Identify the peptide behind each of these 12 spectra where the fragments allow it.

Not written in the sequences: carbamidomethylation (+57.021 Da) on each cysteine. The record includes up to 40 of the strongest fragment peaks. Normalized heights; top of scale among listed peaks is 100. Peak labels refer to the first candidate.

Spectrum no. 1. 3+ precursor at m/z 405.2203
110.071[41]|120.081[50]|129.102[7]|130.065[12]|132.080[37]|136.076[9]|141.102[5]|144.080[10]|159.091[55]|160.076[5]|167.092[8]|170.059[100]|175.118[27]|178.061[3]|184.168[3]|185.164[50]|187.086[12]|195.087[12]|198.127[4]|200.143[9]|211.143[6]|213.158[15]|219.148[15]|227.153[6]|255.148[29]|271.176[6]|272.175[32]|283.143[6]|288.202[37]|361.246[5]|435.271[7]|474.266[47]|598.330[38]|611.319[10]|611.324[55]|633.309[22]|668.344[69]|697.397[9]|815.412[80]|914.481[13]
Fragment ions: 815.412: y7, 668.344: y6, 611.324: y5, 159.091: Imm-W, 120.081: Imm-F, 185.164: internal IV-CO, 474.266: y4, 110.071: Imm-H, 288.202: y2, 272.175: a2, 175.118: y1, 213.158: internal IV, 914.481: y8, 195.087: internal GH, 167.092: internal GH-CO, 271.176: y2-NH3
Likeliest peptide: WIVFGHGEIR (99%)
Modified residues: none | Elemental formula: C58H84N16O13 | Matched intensity: 62% | Bonds covered: 7 of 9

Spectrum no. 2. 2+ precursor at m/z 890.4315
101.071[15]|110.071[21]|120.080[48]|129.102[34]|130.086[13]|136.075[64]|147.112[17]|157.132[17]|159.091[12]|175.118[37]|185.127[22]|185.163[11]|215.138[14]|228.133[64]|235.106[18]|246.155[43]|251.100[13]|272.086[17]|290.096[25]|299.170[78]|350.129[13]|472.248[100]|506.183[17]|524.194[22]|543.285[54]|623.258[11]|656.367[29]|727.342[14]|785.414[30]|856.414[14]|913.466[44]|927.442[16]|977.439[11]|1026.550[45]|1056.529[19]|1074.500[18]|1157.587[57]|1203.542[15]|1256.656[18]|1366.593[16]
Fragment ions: 472.248: y4, 136.075: Imm-Y, 1157.587: y10, 543.285: y5, 1026.550: y9, 913.466: y8, 246.155: y2, 175.118: y1, 785.414: y7, 656.367: y6, 290.096: b3, 185.127: internal LA, 524.194: b5, 1256.656: y11, 235.106: internal YA, 157.132: internal LA-CO, 272.086: b3-H2O, 506.183: b5-H2O, 101.071: Imm-Q, 350.129: internal DYA, 623.258: b6, 977.439: b9-H2O
Likeliest peptide: SSDYAVMLQELAPEAR (99%)
Modified residues: none | Elemental formula: C76H122N20O27S | Matched intensity: 62% | Bonds covered: 11 of 15

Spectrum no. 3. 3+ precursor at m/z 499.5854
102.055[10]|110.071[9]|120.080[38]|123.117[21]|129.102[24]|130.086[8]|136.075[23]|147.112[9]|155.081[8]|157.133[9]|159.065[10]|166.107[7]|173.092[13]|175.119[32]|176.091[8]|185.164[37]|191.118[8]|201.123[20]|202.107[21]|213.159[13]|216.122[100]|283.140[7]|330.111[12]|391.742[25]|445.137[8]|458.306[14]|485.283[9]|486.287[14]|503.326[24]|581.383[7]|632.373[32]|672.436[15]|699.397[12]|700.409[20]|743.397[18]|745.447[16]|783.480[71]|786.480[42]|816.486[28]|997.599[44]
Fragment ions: 120.080: Imm-F, 175.119: y1, 632.373: y5, 816.486: y7, 503.326: y4, 745.447: y6, 173.092: a2, 330.111: b3-H2O, 102.055: a1, 445.137: b4-H2O
Likeliest peptide: EAM[+15.9949]DAFAIESLKR (90%)
Modified residues: oxidation on M3 | Elemental formula: C64H105N17O22S | Matched intensity: 25% | Bonds covered: 5 of 12

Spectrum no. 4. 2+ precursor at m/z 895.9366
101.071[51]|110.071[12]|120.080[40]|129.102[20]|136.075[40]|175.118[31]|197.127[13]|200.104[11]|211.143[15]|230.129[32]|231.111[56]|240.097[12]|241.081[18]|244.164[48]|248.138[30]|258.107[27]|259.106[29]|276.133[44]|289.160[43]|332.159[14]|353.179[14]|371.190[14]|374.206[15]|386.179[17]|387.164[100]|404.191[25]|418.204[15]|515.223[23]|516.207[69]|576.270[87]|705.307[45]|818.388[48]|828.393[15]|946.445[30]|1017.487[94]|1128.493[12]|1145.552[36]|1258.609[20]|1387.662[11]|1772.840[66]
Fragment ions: 387.164: b3-NH3, 1017.487: y9, 576.270: y5, 516.207: b4-NH3, 101.071: a1, 818.388: y7, 705.307: y6, 276.133: b2, 289.160: y2, 120.080: Imm-F, 1145.552: y10, 175.118: y1, 946.445: y8, 248.138: a2, 259.106: b2-NH3, 258.107: internal QE, 404.191: b3, 515.223: b4-H2O, 1258.609: y11, 386.179: b3-H2O, 828.393: b7-NH3, 418.204: y3, 353.179: internal QEL-H2O, 371.190: internal QEL, 240.097: internal QE-H2O, 200.104: internal QA, 1387.662: y12
Likeliest peptide: QFQELQAQLEGTENR (99%)
Modified residues: none | Elemental formula: C75H119N23O28 | Matched intensity: 73% | Bonds covered: 12 of 14

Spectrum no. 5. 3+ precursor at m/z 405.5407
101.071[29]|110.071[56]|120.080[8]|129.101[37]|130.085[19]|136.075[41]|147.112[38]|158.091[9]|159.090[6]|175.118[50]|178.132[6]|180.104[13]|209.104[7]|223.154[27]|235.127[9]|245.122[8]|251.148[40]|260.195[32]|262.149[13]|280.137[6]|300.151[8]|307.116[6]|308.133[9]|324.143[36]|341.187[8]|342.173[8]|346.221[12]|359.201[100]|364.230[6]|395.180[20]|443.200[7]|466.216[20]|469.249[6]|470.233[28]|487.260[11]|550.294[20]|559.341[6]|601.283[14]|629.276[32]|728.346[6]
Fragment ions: 359.201: y3, 110.071: Imm-H, 175.118: y1, 136.075: Imm-Y, 324.143: b2, 629.276: b5, 101.071: Imm-Q, 470.233: y4-NH3, 395.180: b3, 466.216: b4, 601.283: a5, 262.149: y2, 180.104: y3^2, 487.260: y4, 235.127: y4-H2O^2, 158.091: y1-NH3, 245.122: y2-NH3, 341.187: y3-H2O, 342.173: y3-NH3, 209.104: internal HA, 443.200: internal HAAY, 728.346: b6, 469.249: y4-H2O, 159.090: Imm-W, 280.137: internal HAA
Likeliest peptide: WHAAYVQPSR (99%)
Modified residues: none | Elemental formula: C56H79N17O14 | Matched intensity: 67% | Bonds covered: 8 of 9

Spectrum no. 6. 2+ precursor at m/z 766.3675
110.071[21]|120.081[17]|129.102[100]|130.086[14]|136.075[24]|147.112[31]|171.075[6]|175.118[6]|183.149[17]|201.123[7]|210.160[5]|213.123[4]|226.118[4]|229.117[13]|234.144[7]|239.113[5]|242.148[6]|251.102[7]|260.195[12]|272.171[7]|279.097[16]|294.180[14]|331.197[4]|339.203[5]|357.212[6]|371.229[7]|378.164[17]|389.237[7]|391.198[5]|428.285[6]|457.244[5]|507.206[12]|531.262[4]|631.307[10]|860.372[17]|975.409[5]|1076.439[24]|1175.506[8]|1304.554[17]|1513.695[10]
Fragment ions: 129.102: y1-H2O, 147.112: y1, 1076.439: y10, 136.075: Imm-Y, 1304.554: y12, 120.081: Imm-F, 860.372: y8, 294.180: y2, 130.086: y1-NH3, 631.307: y5, 1175.506: y11, 357.212: b3, 975.409: y9, 339.203: b3-H2O, 210.160: b2-H2O, 457.244: y3
Likeliest peptide: KVEVTDGGDSSYFK (99%)
Modified residues: none | Elemental formula: C67H102N16O25 | Matched intensity: 59% | Bonds covered: 9 of 13

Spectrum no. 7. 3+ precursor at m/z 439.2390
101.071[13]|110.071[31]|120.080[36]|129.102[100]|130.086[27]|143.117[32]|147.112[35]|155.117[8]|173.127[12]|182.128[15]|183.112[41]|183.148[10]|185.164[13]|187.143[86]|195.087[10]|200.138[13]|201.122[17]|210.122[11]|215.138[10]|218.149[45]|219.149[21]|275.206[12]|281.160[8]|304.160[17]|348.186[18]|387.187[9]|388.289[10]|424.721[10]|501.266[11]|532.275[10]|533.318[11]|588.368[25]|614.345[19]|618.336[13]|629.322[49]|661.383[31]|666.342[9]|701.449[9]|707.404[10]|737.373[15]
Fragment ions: 129.102: y1-H2O, 218.149: y2, 120.080: Imm-F, 147.112: y1, 110.071: Imm-H, 130.086: y1-NH3, 201.122: y2-NH3, 737.373: y7, 101.071: a1, 618.336: b6-H2O, 200.138: a2, 210.122: b2-H2O, 387.187: internal TVDA, 281.160: b5-H2O^2
Likeliest peptide: QVLTHGFTVDAK (90%)
Modified residues: none | Elemental formula: C59H94N16O18 | Matched intensity: 42% | Bonds covered: 3 of 11

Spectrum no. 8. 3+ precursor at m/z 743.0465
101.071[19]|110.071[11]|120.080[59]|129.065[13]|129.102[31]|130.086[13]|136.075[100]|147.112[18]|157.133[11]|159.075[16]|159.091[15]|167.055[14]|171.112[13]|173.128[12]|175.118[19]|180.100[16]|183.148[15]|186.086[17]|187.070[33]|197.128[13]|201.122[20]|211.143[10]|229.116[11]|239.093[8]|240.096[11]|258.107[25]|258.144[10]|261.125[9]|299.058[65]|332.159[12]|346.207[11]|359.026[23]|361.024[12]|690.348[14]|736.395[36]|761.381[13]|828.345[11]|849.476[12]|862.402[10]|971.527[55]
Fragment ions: 136.075: Imm-Y, 736.395: y7, 129.102: y1-H2O, 101.071: Imm-Q, 147.112: y1, 130.086: y1-NH3, 849.476: y8, 346.207: y3, 258.144: y2-NH3
Likeliest peptide: SDDELDRLYSIALGAYVAQK (60%)

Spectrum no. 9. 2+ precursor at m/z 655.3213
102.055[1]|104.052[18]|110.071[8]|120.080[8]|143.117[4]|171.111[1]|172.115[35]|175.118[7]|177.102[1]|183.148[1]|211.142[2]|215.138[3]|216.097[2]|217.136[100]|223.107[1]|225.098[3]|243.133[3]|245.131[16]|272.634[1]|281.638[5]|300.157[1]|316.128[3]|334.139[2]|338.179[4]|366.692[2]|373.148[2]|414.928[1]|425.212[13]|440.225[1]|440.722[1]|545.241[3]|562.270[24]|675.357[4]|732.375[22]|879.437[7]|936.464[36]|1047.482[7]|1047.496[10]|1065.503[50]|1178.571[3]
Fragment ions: 217.136: a2, 1065.503: y9, 936.464: y8, 562.270: y4, 732.375: y6, 104.052: Imm-M, 245.131: b2, 425.212: y3, 1047.496: y9-H2O, 110.071: Imm-H, 120.080: Imm-F, 175.118: y1, 879.437: y7, 675.357: y5, 143.117: internal GI-CO, 338.179: y2, 215.138: internal IE-CO, 545.241: y4-NH3, 243.133: internal IE, 225.098: internal HS, 316.128: internal EGF-H2O, 366.692: y6^2, 334.139: internal EGF, 102.055: Imm-E, 171.111: internal GI, 440.225: y7^2, 300.157: internal IEG
Likeliest peptide: MIEGFGIHSYR (99%)
Modified residues: none | Elemental formula: C59H88N16O16S | Matched intensity: 85% | Bonds covered: 9 of 10

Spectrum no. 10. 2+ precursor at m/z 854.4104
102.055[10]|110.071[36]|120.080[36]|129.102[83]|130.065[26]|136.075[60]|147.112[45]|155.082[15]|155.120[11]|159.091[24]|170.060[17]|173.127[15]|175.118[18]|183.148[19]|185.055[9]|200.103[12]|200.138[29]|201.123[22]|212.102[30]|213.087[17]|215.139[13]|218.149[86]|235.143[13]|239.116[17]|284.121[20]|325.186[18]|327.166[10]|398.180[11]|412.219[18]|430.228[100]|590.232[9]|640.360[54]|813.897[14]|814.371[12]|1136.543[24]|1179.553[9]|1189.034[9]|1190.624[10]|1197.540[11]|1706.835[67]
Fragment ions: 430.228: y4, 218.149: y2, 129.102: y1-H2O, 640.360: y6, 147.112: y1, 110.071: Imm-H, 200.138: y2-H2O, 159.091: Imm-W, 201.123: y2-NH3, 284.121: internal PDA, 412.219: y4-H2O, 325.186: internal PNI, 398.180: b3, 1197.540: y11, 1179.553: y11-H2O
Likeliest peptide: WPNISAM[+15.9949]HDPLPDAK (90%)
Modified residues: oxidation on M7 | Elemental formula: C76H114N20O23S | Matched intensity: 53% | Bonds covered: 6 of 14

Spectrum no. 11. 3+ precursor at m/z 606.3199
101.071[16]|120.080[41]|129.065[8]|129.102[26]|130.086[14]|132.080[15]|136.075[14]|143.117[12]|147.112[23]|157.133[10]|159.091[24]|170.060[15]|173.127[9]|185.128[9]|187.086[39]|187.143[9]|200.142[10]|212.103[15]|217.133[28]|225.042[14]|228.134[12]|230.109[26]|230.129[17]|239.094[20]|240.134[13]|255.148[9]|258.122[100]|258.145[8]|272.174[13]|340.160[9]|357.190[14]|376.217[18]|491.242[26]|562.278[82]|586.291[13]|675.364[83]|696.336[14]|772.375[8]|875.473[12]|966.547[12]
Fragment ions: 258.122: b2, 675.364: y6, 562.278: y5, 129.102: y1-H2O, 491.242: y4, 159.091: Imm-W, 147.112: y1, 376.217: y3, 230.129: a2, 101.071: Imm-Q, 696.336: b6-H2O, 357.190: b3, 130.086: y1-NH3, 586.291: b5, 875.473: y8, 228.134: internal VQ, 157.133: internal LA-CO, 185.128: internal LA, 258.145: y2-NH3
Likeliest peptide: AWVQTQIDSLLADTQK (99%)
Modified residues: none | Elemental formula: C80H129N21O27 | Matched intensity: 61% | Bonds covered: 9 of 15

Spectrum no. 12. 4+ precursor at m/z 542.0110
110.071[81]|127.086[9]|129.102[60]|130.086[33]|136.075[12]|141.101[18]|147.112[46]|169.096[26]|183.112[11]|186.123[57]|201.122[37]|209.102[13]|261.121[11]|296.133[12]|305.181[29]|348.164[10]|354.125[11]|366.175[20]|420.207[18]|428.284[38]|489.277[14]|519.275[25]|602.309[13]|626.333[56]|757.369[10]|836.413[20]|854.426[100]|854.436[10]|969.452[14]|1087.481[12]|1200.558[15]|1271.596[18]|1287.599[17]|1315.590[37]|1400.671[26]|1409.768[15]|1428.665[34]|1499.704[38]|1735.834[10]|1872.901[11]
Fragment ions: 110.071: Imm-H, 129.102: y1-H2O, 147.112: y1, 1499.704: b13, 1315.590: b11, 201.122: a2, 1428.665: b12, 130.086: y1-NH3, 305.181: y3, 1400.671: a12, 519.275: y5, 366.175: b3, 420.207: y4, 1287.599: a11, 602.309: y6-CH4SO, 1872.901: y17-CH4SO, 348.164: b3-H2O
Likeliest peptide: DLHACQEHRPALAM[+15.9949]VDSAK (90%)
Modified residues: oxidation on M14 | Elemental formula: C89H145N29O30S2 | Matched intensity: 51% | Bonds covered: 8 of 18

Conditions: Peptides were produced with trypsin as the protease. Instrument | Q Exactive. Note that fragments of known charge are reported as if singly charged.